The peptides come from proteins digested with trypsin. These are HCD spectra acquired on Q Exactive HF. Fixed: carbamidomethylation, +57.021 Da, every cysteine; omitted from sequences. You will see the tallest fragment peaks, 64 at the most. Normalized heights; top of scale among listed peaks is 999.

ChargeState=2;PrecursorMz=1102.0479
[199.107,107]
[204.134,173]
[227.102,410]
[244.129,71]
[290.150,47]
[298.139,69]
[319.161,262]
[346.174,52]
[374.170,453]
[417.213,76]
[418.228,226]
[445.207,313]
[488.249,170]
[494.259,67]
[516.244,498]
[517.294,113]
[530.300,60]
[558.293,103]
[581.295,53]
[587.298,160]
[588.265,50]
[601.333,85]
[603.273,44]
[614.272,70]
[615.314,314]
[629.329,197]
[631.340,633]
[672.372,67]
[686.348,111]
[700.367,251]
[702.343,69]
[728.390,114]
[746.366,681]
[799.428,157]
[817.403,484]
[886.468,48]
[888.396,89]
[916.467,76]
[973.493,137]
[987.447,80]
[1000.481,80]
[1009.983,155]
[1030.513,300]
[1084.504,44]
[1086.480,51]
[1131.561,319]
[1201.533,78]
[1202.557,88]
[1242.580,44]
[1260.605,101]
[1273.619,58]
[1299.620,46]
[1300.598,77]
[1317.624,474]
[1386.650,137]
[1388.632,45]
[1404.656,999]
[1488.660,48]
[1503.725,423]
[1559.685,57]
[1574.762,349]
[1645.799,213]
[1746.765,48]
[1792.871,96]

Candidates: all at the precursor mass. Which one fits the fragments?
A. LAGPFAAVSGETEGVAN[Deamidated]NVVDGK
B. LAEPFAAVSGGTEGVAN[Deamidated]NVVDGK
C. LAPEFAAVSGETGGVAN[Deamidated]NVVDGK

It's C: LAPEFAAVSGETGGVAN[Deamidated]NVVDGK.

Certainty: 0.95
Labelled peaks: internal PE-CO (199.107), y(2) (204.134), internal PE (227.102), internal VSG (244.129), internal FAA (290.150), internal APE (298.139), y(3) (319.161), internal PEF (374.170), y(4) (418.228), internal APEF (445.207), internal PEFAA (516.244), y(5) (517.294), a(5) (530.300), b(5) (558.293), a(6) (601.333), internal PEFAAV (615.314), b(6) (629.329), y(6) (631.340), a(7) (672.372), b(7) (700.367), y(7) (746.366), b(8) (799.428), y(8) (817.403), b(9) (886.468), y(9) (916.467), y(10) (973.493), y(21)²⁺ (1009.983), y(11) (1030.513), y(12) (1131.561), y(13) (1260.605), y(14)-H2O (1299.620), y(14)-NH3 (1300.598), y(14) (1317.624), y(15)-H2O (1386.650), y(15) (1404.656), y(16) (1503.725), y(17) (1574.762), y(18) (1645.799), y(19) (1792.871)